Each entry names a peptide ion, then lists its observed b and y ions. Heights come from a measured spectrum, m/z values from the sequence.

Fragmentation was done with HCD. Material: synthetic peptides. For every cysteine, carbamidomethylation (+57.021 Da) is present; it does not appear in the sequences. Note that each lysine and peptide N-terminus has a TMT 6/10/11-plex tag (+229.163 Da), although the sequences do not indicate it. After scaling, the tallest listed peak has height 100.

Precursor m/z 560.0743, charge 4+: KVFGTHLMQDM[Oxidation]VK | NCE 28
564.8502; 100 [b6 2+]
376.2757; 42 [y1]
539.3058; 35 [b10 3+]
496.3207; 30 [b5 2+]
621.3922; 29 [b7 2+]
376.9025; 28 [b6 3+]
475.3441; 26 [y2]
414.5972; 17 [b7 3+]
622.3796; 13 [y3]
686.9124; 12 [b8 2+]
737.4065; 12 [y4]
500.9636; 9 [b9 3+]
588.3177; 8 [b11 3+]
865.4651; 7 [y5]
991.6341; 7 [b5]
458.2774; 6 [b8 3+]
808.4551; 4 [b10 2+]
996.5056; 4 [y6]
445.7968; 3 [b4 2+]
498.7564; 3 [y6 2+]
750.9417; 3 [b9 2+]
417.2861; 2 [b3 2+]
433.2362; 2 [y5 2+]
294.2177; 1 [b1 2+]
343.7519; 1 [b2 2+]
776.3967; 1 [y11 2+]
881.9728; 1 [b11 2+]

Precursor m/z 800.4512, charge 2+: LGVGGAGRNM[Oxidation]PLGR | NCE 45
400.2757; 100 [b2]
175.1190; 98 [y1]
343.2543; 71 [b1]
442.2773; 60 [y4]
499.3441; 45 [b3]
684.4242; 34 [b6]
613.3871; 31 [b5]
556.3656; 26 [b4]
741.4457; 23 [b7]
897.5468; 20 [b8]
232.1404; 18 [y2]
1011.5897; 11 [b9]
506.2985; 10 [b9 2+]
449.2770; 8 [b8 2+]

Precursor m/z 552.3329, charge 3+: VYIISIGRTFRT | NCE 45
492.3019; 100 [b2]
605.3860; 60 [b3]
329.2386; 47 [b1]
718.4701; 13 [b4]
423.2350; 8 [y3]
805.5021; 7 [b5]
524.2827; 5 [y4]
663.8801; 4 [y11 2+]
680.3839; 3 [y5]
120.0655; 2 [y1]
276.1666; 2 [y2]
425.7483; 2 [y7 2+]
582.3484; 2 [y10 2+]
525.8063; 1 [y9 2+]
566.3580; 1 [b8 2+]
737.4053; 1 [y6]
937.5214; 1 [y8]
1050.6055; 1 [y9]

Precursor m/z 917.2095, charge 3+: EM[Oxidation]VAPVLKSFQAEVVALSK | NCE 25
1002.5656; 100 [b14 2+]
1052.0999; 84 [b15 2+]
888.5101; 73 [b12 2+]
1087.6184; 68 [b16 2+]
1144.1604; 68 [b17 2+]
953.0314; 65 [b13 2+]
647.4290; 64 [y4]
463.3078; 61 [y2]
1037.6375; 58 [y15 2+]
746.4974; 56 [y5]
852.9916; 52 [b11 2+]
376.2757; 39 [y1]
671.9120; 38 [b8 2+]
576.3918; 36 [y3]
1187.6764; 34 [b18 2+]
1073.1560; 32 [y16 2+]
845.5658; 31 [y6]
676.3537; 30 [b4]
788.9623; 30 [b10 2+]
974.6083; 28 [y7]
715.4281; 24 [b9 2+]
1045.6455; 23 [y8]
359.2128; 21 [b1]
1196.2079; 21 [y18 2+]
605.3166; 17 [b3]
1407.8044; 16 [y11]
939.5768; 14 [y13 2+]
1173.7041; 12 [y9]
1122.6902; 10 [y17 2+]
506.2482; 7 [b2]